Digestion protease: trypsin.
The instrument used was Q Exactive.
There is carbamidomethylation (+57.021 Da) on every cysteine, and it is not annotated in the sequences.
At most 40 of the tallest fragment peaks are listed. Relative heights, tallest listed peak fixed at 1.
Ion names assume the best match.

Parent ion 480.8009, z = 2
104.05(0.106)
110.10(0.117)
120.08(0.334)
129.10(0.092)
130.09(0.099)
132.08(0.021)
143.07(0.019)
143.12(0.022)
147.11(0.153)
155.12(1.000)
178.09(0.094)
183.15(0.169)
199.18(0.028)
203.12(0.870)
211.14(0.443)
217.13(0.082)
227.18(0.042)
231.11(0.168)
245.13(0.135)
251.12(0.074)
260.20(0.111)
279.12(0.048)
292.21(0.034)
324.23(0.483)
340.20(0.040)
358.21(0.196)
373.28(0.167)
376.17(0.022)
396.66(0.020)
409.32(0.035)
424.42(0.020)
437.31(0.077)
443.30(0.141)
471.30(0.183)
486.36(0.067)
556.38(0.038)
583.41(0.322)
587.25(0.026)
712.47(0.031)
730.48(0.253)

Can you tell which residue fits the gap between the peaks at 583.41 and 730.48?
It works out to 147.07, which fits phenylalanine (F) (residue mass 147.07).

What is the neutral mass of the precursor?
(m/z − 1.00728) × 2 = 959.587 Da.

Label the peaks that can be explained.
104.05: imm M | 120.08: imm F | 129.10: y1-H2O | 130.09: y1-NH3 | 147.11: y1 | 183.15: internal-PL-CO | 199.18: internal-LL-CO | 203.12: a2 | 211.14: internal-PL | 217.13: internal-FP-CO | 227.18: internal-LL | 231.11: b2 | 245.13: internal-FP | 251.12: internal-MF-CO | 260.20: y2 | 279.12: internal-MF | 292.21: y5++ | 324.23: internal-PLL | 358.21: internal-FPL | 373.28: y3 | 437.31: internal-PLLL | 471.30: internal-FPLL | 486.36: y4 | 583.41: y5 | 730.48: y6

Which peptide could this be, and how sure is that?
1. VMFPLLLK (confidence 0.99)

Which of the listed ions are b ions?
b2.

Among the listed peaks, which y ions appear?
y1, y2, y3, y4, y5 and y6.

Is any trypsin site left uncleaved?
None were missed.

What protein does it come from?
Tryptophanase (tnaA, A0AA87NSF4, Treponema medium), residues 106 to 113.